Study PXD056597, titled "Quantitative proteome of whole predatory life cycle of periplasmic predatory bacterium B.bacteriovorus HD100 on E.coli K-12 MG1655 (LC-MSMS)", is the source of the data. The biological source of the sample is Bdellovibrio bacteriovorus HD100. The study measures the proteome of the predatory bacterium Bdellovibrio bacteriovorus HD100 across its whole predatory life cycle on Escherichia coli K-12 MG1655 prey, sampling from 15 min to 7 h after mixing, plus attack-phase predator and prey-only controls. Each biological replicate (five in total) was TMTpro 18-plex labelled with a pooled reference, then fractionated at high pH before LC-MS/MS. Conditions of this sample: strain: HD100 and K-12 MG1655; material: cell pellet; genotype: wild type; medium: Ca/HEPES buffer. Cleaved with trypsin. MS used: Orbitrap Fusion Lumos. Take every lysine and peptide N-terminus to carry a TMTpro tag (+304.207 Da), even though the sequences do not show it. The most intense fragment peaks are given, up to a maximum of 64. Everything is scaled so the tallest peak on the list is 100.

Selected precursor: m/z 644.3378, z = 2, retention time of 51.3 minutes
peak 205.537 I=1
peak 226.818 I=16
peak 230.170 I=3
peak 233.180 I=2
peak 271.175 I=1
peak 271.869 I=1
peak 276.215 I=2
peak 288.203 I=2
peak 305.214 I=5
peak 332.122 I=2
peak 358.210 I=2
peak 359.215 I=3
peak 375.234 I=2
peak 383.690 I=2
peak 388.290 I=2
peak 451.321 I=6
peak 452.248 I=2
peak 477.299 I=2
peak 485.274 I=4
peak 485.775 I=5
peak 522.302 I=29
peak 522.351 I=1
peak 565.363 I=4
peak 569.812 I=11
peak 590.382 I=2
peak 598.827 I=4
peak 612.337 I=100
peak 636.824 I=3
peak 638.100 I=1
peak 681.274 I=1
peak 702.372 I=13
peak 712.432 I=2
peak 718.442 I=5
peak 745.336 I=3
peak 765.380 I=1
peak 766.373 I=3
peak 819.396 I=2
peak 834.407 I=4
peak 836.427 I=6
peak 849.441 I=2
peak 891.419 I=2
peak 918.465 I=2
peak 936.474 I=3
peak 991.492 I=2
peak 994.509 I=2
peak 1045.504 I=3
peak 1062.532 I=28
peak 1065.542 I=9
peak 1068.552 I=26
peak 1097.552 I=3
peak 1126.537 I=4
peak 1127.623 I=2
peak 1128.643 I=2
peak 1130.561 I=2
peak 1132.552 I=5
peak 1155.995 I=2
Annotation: 271.175 = y2-17, 288.203 = y2, 305.214 = cleaved tag, 358.210 = y3-17, 375.234 = y3, 452.248 = b1, 522.302 = y4, 612.337 = precursor-64^2, 702.372 = b4-64, 765.380 = y6, 766.373 = b4, 819.396 = y7-17, 836.427 = y7, 849.441 = b5-64, 936.474 = b6-64
Putative peptide: M(ox)AQDFSLR (confidence 90%)
Mods: oxidation on M1
Mass error: -0.2 ppm
From protein: DNA gyrase subunit A (gyrA, Q6MRR7)
Position in protein: 94-101
Species: Bdellovibrio bacteriovorus
Stretches of unproven order: Q3-D4, L7-R8